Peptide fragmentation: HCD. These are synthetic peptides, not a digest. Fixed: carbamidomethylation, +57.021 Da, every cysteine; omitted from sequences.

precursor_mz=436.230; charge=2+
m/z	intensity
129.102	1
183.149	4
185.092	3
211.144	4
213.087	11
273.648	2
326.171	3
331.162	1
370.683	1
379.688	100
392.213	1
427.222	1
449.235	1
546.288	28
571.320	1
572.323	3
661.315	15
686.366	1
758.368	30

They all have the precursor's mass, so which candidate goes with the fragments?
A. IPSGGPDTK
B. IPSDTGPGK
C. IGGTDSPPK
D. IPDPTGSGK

IPDPTGSGK (D). The number of matched b and y ions is 5 for A, 5 for B, 2 for C and 9 for D.

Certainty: 99%
Assigned peaks:
379.688 y8++
758.368 y8
546.288 y6
661.315 y7
213.087 int(PD)
211.144 b2
183.149 a2
185.092 int(PD-CO)
326.171 b3
273.648 y6++
331.162 y7++
370.683 y8-H2O++
129.102 y1-H2O
449.235 y5
427.222 parent-H2O++